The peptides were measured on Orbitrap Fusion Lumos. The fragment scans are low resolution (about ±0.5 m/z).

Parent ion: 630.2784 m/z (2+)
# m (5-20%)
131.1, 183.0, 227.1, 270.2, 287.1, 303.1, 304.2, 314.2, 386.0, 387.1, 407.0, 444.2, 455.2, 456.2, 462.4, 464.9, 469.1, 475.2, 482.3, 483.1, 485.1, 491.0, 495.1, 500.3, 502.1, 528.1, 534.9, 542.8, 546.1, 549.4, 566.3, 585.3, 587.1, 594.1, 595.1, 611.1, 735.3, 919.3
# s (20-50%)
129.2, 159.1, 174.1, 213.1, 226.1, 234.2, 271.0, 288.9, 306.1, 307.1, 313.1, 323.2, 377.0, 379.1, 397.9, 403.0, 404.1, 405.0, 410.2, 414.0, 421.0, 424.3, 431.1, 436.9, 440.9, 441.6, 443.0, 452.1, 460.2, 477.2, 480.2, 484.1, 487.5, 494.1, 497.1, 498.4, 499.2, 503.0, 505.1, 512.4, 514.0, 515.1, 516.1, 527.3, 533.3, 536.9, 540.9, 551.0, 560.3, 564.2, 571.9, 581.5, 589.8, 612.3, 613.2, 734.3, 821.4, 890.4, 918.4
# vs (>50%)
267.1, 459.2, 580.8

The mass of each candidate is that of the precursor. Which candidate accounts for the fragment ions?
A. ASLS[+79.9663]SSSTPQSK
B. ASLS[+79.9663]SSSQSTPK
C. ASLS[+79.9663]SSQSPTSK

Which one? A, ASLS[+79.9663]SSSTPQSK.

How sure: 90%
Other possibilities: ASLSS[+79.9663]SSTPQSK, probability 5%
Annotation for the first candidate:
y4: 459.2
y9-H3PO4: 890.4
y4 isotope: 460.2
y7: 734.3
b4-H2O: 421.0
b2: 159.1
y8: 821.4
y2: 234.2
parent-H3PO4++: 581.5
y5: 560.3
y7 isotope: 735.3
a2: 131.1